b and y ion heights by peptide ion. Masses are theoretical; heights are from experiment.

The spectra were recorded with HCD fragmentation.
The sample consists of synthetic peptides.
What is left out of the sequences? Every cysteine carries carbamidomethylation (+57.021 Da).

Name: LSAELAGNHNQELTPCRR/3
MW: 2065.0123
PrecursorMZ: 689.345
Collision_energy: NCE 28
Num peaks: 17
175.119 2 y1
201.123 6 b2
272.160 1 b3
401.203 7 b4
401.721 2 y6(2+)
514.287 2 b5
587.293 2 y9(2+)
588.303 2 y4
655.823 4 y10(2+)
689.351 100 y5
712.844 4 y11(2+)
741.355 34 y12(2+)
776.874 45 y13(2+)
833.416 29 y14(2+)
897.937 16 y15(2+)
933.455 21 y16(2+)
976.971 18 y17(2+)

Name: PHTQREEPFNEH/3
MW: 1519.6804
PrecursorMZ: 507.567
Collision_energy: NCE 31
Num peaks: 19
156.077 100 y1
235.119 69 b2
285.119 8 y2
310.667 2 b5(2+)
322.145 5 y5(2+)
336.167 2 b3
375.188 3 b6(2+)
399.162 6 y3
439.709 15 b7(2+)
464.225 2 b4
546.231 2 y4
561.770 7 b9(2+)
593.268 8 y9(2+)
618.791 14 b10(2+)
643.283 17 y5
643.792 82 y10(2+)
683.313 19 b11(2+)
712.321 36 y11(2+)
878.411 6 b7

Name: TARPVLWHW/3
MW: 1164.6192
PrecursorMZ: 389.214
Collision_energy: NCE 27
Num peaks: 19
165.100 4 b3(2+)
173.092 6 b2
205.097 17 y1
213.627 3 b4(2+)
263.161 6 b5(2+)
321.163 4 y4(2+)
329.193 22 b3
342.156 53 y2
419.224 4 y6(2+)
426.246 4 b4
497.275 20 y7(2+)
525.314 49 b5
528.235 37 y3
532.793 100 y8(2+)
638.398 5 b6
641.319 20 y4
740.388 3 y5
824.478 7 b7
837.441 7 y6

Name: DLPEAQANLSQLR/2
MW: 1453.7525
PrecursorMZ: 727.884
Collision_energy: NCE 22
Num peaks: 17
175.119 2 y1
229.118 2 b2
288.203 2 y2
416.262 2 y3
455.214 1 b4
503.294 4 y4
526.251 3 b5
613.828 100 y11(2+)
616.378 2 y5
654.309 2 b6
725.346 2 b7
730.421 3 y6
801.458 5 y7
929.516 4 y8
952.473 1 b9
1000.553 3 y9
1226.649 2 y11

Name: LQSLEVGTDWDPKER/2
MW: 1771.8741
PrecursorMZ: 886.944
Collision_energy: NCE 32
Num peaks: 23
175.119 6 y1
242.150 30 b2
304.162 3 y2
329.182 19 b3
432.257 1 y3
442.266 3 b4
529.309 100 y4
552.259 2 y9(2+)
571.309 5 b5
601.794 3 y10(2+)
644.336 5 y5
666.315 2 y11(2+)
722.857 2 y12(2+)
766.373 5 y13(2+)
830.416 20 y6
945.442 9 y7
1046.490 9 y8
1103.512 56 y9
1202.580 29 y10
1244.579 2 b11
1331.623 16 y11
1444.707 4 y12
1531.739 12 y13

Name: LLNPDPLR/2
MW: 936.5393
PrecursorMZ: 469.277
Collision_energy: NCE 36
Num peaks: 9
175.119 18 y1
227.175 16 b2
299.171 6 y5(2+)
341.218 2 b3
385.256 100 y3
500.283 6 y4
597.336 29 y5
711.378 24 y6
824.462 4 y7

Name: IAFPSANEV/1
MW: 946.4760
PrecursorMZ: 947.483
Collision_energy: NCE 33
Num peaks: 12
185.128 24 b2
247.129 5 y2
332.197 9 b3
361.172 12 y3
429.250 2 b4
432.209 5 y4
519.241 4 y5
587.319 3 b6
616.294 100 y6
701.362 2 b7
763.362 29 y7
830.404 2 b8